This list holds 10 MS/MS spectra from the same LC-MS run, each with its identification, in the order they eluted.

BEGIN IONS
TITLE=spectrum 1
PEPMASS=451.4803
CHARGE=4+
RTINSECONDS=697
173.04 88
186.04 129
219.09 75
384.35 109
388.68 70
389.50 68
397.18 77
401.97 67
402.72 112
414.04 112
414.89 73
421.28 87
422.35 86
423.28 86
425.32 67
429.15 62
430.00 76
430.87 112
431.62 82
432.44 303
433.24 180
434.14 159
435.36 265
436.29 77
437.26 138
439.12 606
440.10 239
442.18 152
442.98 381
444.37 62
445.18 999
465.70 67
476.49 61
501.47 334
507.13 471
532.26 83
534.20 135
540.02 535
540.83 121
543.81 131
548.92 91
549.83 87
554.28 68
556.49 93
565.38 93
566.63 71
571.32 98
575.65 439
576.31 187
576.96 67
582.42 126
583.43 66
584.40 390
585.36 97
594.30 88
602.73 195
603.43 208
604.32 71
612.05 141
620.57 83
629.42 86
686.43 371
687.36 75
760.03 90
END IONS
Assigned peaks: b2+ 186.04, y6++ 397.18, b7++ 401.97, b4+ 432.44, b8++ 437.26, y7++ 465.70, y8++ 501.47, y12+++ 507.13, y13+++ 540.02, y9++ 565.38, y10++ 629.42, y11++ 686.43, y12++ 760.03
Suggested sequence: GKVFNQQAHLAC[Carbamidomethyl]HHR - confident
Monoisotopic mass: 1801.8907 Da
Error: +0.8 ppm
Matched intensity: 26%

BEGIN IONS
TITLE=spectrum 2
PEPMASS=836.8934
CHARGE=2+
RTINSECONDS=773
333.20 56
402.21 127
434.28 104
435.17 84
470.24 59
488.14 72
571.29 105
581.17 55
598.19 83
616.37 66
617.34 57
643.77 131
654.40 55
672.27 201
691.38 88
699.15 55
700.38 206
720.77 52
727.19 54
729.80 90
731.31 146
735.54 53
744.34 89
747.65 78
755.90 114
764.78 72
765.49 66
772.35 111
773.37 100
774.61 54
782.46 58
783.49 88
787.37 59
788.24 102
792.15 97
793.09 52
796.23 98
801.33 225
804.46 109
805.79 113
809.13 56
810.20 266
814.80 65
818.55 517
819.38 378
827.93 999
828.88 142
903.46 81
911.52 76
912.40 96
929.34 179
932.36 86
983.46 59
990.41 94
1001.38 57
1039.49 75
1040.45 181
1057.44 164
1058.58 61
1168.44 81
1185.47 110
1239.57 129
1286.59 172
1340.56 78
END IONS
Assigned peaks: y3+ 333.20, y4+ 434.28, b5-H2O+ 470.24, b5+ 488.14, y5+ 571.29, b6-H2O+ 598.19, b6+ 616.37, y11++ 643.77, y6-H2O+ 654.40, y6+ 672.27, y12++ 700.38, b7-NH3+ 727.19, b7+ 744.34, y13++ 764.78, y7+ 801.33, parent-H2O++ 827.93, y8-H2O+ 911.52, y8-NH3+ 912.40, y8+ 929.34, b9-H2O+ 983.46, b9+ 1001.38, y9-H2O+ 1039.49, y9-NH3+ 1040.45, y9+ 1057.44, y9+ iso1 1058.58, y10+ 1185.47, b11+ 1239.57, y11+ 1286.59, b12+ 1340.56
Suggested sequence: GSELTQQQETHTGEK - confident
Monoisotopic mass: 1671.7700 Da
Error: +1.3 ppm
Matched intensity: 51%

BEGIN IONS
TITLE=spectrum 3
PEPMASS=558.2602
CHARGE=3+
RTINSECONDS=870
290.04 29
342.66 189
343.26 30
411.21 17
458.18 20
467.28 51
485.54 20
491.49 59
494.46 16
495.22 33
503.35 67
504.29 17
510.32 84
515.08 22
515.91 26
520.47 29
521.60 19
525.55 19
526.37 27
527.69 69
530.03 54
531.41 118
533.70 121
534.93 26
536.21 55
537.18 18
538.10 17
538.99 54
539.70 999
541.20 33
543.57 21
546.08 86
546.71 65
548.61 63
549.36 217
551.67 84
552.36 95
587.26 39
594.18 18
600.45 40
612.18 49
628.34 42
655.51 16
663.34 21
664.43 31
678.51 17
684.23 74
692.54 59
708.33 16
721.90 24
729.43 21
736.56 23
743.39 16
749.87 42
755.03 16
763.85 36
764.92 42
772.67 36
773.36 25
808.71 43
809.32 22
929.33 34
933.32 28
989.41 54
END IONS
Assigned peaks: y2+ 290.04, y6++ 342.66, b6+ 531.41, parent-H2O+++ 552.36, y5+ 587.26, y11++ 600.45, y6+ 684.23, b15++ 749.87, b10+ 989.41
Suggested sequence: ISGSEGHPSHPPAEDR - confident
Monoisotopic mass: 1671.7601 Da
Error: -0.8 ppm
Matched intensity: 18%

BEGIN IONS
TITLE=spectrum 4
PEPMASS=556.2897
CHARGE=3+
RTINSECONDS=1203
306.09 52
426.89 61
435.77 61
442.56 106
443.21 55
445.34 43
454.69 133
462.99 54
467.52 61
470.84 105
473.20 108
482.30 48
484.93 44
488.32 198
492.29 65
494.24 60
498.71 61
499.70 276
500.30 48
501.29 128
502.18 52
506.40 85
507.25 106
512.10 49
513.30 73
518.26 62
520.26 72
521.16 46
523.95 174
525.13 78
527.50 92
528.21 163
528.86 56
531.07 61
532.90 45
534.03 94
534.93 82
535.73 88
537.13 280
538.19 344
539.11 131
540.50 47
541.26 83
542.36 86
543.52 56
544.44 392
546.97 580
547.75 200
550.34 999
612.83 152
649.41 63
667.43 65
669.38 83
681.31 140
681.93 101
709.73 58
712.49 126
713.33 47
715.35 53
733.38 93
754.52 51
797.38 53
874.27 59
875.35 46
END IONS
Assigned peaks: y3+ 306.09, b8++ 435.77, y4+ 443.21, b12+++ 454.69, b9++ 499.70, b5-H2O+ 513.30, y9++ 518.26, y5-H2O+ 538.19, y5-H2O+ iso1 539.11, parent-H2O+++ 550.34, b11++ 612.83, y6+ 669.38, b12++ 681.31, y13++ 712.49, b7+ 733.38, y7+ 797.38
Suggested sequence: RSSSLTTHQIIHTGE - confident
Monoisotopic mass: 1665.8434 Da
Error: +2.3 ppm
Matched intensity: 37%

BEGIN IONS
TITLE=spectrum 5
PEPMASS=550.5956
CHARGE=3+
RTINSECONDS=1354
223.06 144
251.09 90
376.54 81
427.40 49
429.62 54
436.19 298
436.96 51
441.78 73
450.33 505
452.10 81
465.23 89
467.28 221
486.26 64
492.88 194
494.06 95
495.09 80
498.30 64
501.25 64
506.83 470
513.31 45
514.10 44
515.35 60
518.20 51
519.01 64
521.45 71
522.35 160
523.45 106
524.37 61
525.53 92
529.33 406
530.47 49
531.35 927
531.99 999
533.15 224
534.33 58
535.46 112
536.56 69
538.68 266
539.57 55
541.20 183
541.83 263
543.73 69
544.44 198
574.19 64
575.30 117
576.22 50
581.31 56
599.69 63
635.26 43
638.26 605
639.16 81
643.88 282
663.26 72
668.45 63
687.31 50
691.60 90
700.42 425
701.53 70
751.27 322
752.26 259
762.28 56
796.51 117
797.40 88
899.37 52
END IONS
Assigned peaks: a2+ 223.06, b2+ or b4++ 251.09, y7++ or b6++ 376.54, b7++ 450.33, y4+ 452.10, y12+++ 467.28, b4+ 501.25, b8++ 506.83, y9++ 518.20, b9++ 535.46, y10++ 575.30, y5+ 581.31, b10++ 599.69, y6+ 638.26, y6+ iso1 639.16, y11++ 643.88, y12++ 700.42, y7+ 751.27, b7+ 899.37
Suggested sequence: SYLHNHFIGEGM[Oxidation]TK - confident
Monoisotopic mass: 1648.7668 Da
Error: -1.1 ppm
Matched intensity: 37%

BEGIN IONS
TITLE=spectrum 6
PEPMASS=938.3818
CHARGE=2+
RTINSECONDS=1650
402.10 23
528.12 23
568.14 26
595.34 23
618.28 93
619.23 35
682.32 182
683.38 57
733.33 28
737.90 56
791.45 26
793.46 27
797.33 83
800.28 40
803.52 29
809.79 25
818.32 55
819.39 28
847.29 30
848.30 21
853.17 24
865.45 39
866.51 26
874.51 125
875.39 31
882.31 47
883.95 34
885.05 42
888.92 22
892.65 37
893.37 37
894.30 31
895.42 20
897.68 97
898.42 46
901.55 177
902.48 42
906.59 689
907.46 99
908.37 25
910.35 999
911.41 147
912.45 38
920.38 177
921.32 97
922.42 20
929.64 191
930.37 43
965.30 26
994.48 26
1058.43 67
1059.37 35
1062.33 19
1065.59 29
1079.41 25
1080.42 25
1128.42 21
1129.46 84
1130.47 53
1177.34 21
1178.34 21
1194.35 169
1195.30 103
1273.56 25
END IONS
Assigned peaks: b3+ 402.10, y5+ 595.34, y6+ 682.32, y6+ iso1 683.38, y7+ 797.33, b7-H2O+ 800.28, b7+ 818.32, b7+ iso1 819.39, y8-H2O+ 893.37, y8+ 911.41, y8+ iso1 912.45, parent-H2O++ 929.64, b8+ 965.30, y9+ 1058.43, y9+ iso1 1059.37, b9-NH3+ 1062.33, b9+ 1079.41, y10+ 1129.46, y10+ iso1 1130.47, b10-NH3+ 1177.34, b10+ 1194.35, b10+ iso1 1195.30
Suggested sequence: C[Pyro-carbamidomethyl]EEC[Carbamidomethyl]GKAFNDSSTLM[Oxidation]K - fairly confident
Monoisotopic mass: 1874.7485 Da
Error: +0.3 ppm
Matched intensity: 30%

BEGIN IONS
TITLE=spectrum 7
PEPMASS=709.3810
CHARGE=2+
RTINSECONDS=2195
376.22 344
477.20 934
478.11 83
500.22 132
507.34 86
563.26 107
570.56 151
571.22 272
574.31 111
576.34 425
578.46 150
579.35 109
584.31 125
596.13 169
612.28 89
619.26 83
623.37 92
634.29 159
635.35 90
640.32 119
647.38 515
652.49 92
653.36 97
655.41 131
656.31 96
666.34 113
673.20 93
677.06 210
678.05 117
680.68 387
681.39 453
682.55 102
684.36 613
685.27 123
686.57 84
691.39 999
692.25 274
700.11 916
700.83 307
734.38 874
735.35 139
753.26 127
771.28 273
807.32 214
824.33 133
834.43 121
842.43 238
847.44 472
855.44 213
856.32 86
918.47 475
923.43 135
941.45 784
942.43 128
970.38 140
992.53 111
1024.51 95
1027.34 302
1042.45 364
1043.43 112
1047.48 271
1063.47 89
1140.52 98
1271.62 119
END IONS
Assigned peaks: y3+ 376.22, y4+ 477.20, y4+ iso1 478.11, b4+ 500.22, b5+ 571.22, y5+ 576.34, y6+ 647.38, b6-H2O+ 666.34, b6+ 684.36, b6+ iso1 685.27, parent-H2O++ 700.11, y7+ 734.38, y7+ iso1 735.35, b7-H2O+ 753.26, b7+ 771.28, b8-H2O+ 824.33, b8+ 842.43, y8+ 847.44, y9+ 918.47, b9-H2O+ 923.43, b9+ 941.45, b9+ iso1 942.43, b10-H2O+ 1024.51, b10+ 1042.45, b10+ iso1 1043.43, b12+ 1271.62
Suggested sequence: ELEQALSAVTTQK - confident
Monoisotopic mass: 1416.7460 Da
Error: +1.0 ppm
Matched intensity: 57%

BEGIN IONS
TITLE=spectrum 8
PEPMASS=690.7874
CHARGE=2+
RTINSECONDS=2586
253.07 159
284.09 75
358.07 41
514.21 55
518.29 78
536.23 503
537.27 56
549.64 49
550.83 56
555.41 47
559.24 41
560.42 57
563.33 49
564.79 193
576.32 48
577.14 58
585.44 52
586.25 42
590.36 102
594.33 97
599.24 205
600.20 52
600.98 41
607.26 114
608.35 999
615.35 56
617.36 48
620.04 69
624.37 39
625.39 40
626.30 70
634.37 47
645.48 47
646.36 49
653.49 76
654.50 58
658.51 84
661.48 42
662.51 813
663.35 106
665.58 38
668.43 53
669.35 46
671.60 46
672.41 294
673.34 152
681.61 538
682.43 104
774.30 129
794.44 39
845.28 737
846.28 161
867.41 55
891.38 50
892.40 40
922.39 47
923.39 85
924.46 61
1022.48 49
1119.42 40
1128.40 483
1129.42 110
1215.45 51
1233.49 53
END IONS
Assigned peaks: y2+ 253.07, b4+ 514.21, y4-H2O+ 518.29, y4+ 536.23, y4+ iso1 537.27, b9++ 564.79, b10-H2O++ 599.24, y5+ 607.26, b10++ 608.35, parent-H2O++ 681.61, b6+ 774.30, b7+ 845.28, b7+ iso1 846.28, y7+ 867.41, y9+ 1119.42, b9+ 1128.40, b9+ iso1 1129.42, b10+ 1215.45
Suggested sequence: TC[Carbamidomethyl]DHPYAPWSF - confident
Monoisotopic mass: 1379.5605 Da
Error: -0.2 ppm
Matched intensity: 56%

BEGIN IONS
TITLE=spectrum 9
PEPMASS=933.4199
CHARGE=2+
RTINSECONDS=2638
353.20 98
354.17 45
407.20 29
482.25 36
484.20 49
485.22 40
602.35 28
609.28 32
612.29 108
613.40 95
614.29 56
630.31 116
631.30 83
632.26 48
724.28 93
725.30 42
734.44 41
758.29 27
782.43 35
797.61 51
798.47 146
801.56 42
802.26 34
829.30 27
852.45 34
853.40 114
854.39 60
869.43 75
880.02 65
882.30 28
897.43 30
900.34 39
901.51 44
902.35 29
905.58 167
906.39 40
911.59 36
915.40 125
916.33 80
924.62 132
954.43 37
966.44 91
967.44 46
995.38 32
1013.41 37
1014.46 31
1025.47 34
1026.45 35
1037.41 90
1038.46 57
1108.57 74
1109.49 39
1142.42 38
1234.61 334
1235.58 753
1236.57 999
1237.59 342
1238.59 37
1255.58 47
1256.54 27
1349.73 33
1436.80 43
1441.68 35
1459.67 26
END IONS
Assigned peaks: b3-H2O+ 407.20, y5+ 609.28, y6+ 724.28, y6+ iso1 725.30, b6+ 758.29, b7+ 829.30, y7+ 853.40, y7+ iso1 854.39, b8-H2O+ 882.30, b8+ 900.34, parent-H2O++ 924.62, y8+ 966.44, y8+ iso1 967.44, b9-H2O+ 995.38, b9+ 1013.41, y9+ 1037.41, y9+ iso1 1038.46, y10+ 1108.57, y10+ iso1 1109.49, b10+ 1142.42, y11+ 1255.58, y11+ iso1 1256.54, y13+ 1441.68, b13-H2O+ 1459.67
Suggested sequence: YTC[Carbamidomethyl]DAFAALEN[Deamidated]GYTLR - fairly confident
Monoisotopic mass: 1864.8302 Da
Error: -2.6 ppm
Matched intensity: 22%

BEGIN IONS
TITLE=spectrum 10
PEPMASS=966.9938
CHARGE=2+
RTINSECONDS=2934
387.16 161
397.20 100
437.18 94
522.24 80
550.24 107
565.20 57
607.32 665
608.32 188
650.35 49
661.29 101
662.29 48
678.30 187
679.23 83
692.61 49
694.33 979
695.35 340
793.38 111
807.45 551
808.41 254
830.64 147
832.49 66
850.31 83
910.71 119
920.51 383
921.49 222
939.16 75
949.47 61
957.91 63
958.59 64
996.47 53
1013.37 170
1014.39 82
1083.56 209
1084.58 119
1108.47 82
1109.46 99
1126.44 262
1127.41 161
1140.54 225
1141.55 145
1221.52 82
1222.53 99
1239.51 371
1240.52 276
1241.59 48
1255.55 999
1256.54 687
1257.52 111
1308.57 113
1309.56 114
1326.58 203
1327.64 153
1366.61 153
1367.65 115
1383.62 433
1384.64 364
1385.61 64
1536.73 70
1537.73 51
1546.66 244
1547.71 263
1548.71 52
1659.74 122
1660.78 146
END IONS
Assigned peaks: b3+ 387.16, y3+ 397.20, a4+ 522.24, b4+ 550.24, y5+ 607.32, y5+ iso1 608.32, a5+ 650.35, b5-NH3+ 661.29, b5-NH3+ iso1 662.29, b5+ 678.30, b5+ iso1 679.23, y12++ 692.61, y6+ 694.33, y6+ iso1 695.35, b6+ 793.38, y7+ 807.45, y7+ iso1 808.41, y14++ 830.64, b7-H2O+ 832.49, b7+ 850.31, y15++ 910.71, y8+ 920.51, y8+ iso1 921.49, parent-H2O++ 957.91, b8-NH3+ 996.47, b8+ 1013.37, b8+ iso1 1014.39, y9+ 1083.56, y9+ iso1 1084.58, b9-H2O+ 1108.47, b9-NH3+ 1109.46, b9+ 1126.44, b9+ iso1 1127.41, y10+ 1140.54, y10+ iso1 1141.55, b10-H2O+ 1221.52, b10-NH3+ 1222.53, b10+ 1239.51, b10+ iso1 1240.52, y11+ 1255.55, y11+ iso1 1256.54, b11-H2O+ 1308.57, b11-NH3+ 1309.56, b11+ 1326.58, b11+ iso1 1327.64, y12-NH3+ 1366.61, y12-NH3+ iso1 1367.65, y12+ 1383.62, y12+ iso1 1384.64, b13+ 1536.73, b13+ iso1 1537.73, y13+ 1546.66, y13+ iso1 1547.71, y14+ 1659.74, y14+ iso1 1660.78
Suggested sequence: IC[Carbamidomethyl]LYQN[Deamidated]GYILSPLSYK - confident
Monoisotopic mass: 1931.9703 Da
Error: +1.4 ppm
Matched intensity: 95%

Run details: The sample: run type: standard; material: synthetic tryptic peptide pool. Data were collected with CID fragmentation on Orbitrap Fusion ETD. Fragment m/z values are accurate only to about 0.5. The peptides are synthetic standards.